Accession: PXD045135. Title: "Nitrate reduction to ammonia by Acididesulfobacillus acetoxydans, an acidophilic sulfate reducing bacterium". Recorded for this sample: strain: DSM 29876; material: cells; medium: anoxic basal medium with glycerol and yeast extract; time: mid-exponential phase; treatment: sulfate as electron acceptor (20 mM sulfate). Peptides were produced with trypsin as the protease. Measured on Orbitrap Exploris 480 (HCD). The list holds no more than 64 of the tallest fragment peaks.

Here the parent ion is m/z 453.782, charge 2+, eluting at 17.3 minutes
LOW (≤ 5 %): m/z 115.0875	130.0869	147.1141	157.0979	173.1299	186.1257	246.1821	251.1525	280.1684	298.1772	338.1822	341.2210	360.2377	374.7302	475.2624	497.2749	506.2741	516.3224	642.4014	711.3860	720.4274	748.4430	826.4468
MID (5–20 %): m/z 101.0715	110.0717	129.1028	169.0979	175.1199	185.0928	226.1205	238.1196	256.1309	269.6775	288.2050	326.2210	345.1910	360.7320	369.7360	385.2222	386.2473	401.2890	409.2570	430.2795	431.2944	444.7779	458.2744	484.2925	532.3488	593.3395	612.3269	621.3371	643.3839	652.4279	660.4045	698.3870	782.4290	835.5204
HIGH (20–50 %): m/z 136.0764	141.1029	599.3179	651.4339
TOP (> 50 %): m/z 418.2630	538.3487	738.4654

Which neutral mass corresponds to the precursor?
Neutral mass = 2 × (m/z − 1.00728) = 905.549 Da.

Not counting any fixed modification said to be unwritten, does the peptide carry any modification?
No modifications to list.

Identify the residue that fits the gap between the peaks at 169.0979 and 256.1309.
A difference of 87.0330 is observed; it matches serine (S), residue mass 87.0320.

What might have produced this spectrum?
APSLHILR
Est. probability: 0.99

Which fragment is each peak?
imm. H 110.0717
a2 141.1029
internal PS-28 157.0979
b2 169.0979
y1 175.1199
internal PS 185.0928
b3-18 238.1196
internal LH 251.1525
b3 256.1309
y4^2 269.6775
internal PSL-18 280.1684
y2 288.2050
internal PSL 298.1772
y5^2 326.2210
internal SLH 338.1822
y6-18^2 360.7320
y6^2 369.7360
y3 401.2890
y7-18^2 409.2570
y7^2 418.2630
precursor-18^2 444.7779
b5 506.2741
y4 538.3487
y5 651.4339
y6 738.4654
y7 835.5204